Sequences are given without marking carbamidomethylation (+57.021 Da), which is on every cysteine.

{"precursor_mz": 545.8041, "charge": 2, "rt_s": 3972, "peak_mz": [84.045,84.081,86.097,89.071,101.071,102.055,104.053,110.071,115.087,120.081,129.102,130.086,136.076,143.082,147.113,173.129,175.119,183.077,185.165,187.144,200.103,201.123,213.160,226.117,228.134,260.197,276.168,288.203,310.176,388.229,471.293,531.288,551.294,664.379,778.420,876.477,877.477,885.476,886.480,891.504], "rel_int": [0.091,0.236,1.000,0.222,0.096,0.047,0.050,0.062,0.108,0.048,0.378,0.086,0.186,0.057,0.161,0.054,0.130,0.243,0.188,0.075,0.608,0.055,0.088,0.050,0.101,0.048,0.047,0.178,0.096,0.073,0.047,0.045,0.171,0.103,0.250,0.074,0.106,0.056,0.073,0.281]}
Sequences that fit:
#1 AQINLYVNR	0.99
Modifications: none
Precursor error: +0.5 ppm
Explained intensity: 55%
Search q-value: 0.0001
Protein: Transmembrane 9 superfamily member (NEMVEDRAFT_v1g235286, A7SD51)
Observed mass: 1089.594 Da
Order not fixed by the main ion series: A1-Q2, V7-N8
Explained peaks: 84.05: immonium Q-17, 86.10: immonium L/I, 101.07: immonium Q, 136.08: immonium Y, 175.12: y1, 183.08: b2-17, 200.10: b2, 228.13: int. IN, 388.23: y3, 551.29: y4, 664.38: y5, 778.42: y6, 891.50: y7

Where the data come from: Sample species: Nematostella vectensis. Proteins were cut into peptides with trypsin. Recorded with HCD fragmentation (instrument: Q Exactive).